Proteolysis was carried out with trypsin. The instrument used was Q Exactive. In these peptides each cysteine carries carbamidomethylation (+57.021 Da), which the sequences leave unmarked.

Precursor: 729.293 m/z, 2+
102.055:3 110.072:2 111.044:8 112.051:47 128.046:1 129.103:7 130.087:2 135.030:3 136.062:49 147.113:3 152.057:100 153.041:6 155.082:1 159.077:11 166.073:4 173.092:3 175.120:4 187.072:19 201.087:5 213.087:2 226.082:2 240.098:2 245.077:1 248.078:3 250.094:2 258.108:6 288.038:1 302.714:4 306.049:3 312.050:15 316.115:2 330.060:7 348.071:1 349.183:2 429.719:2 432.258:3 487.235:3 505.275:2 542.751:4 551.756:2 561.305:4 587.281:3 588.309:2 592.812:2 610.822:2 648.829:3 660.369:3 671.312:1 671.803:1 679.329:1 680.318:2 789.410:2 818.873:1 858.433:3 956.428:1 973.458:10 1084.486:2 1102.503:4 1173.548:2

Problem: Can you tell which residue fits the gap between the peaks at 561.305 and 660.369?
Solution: They sit 99.064 apart, and that matches valine (V) (residue mass 99.068).

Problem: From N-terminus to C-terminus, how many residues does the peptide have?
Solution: Peptide length = 12 residues.

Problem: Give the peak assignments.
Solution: 187.072 [b2] | 159.077 [a2] | 973.458 [y8-H3PO4] | 129.103 [y1-H2O] | 258.108 [b3] | 1102.503 [y9-H3PO4] | 561.305 [y4] | 432.258 [y3] | 858.433 [y7-H3PO4] | 487.235 [y8-H3PO4^2] | 660.369 [y5] | 102.055 [imm. E] | 147.113 [y1] | 1173.548 [y10-H3PO4] | 429.719 [y7-H3PO4^2] | 789.410 [y6] | 316.115 [int AED] | 551.756 [y9-H3PO4^2] | 130.087 [y1-NH3] | 240.098 [b3-H2O]

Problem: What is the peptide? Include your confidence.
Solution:
#1 DAAEDS(ph)EVEREK, secure, 99%

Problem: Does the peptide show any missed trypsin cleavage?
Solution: 1 missed: after R10.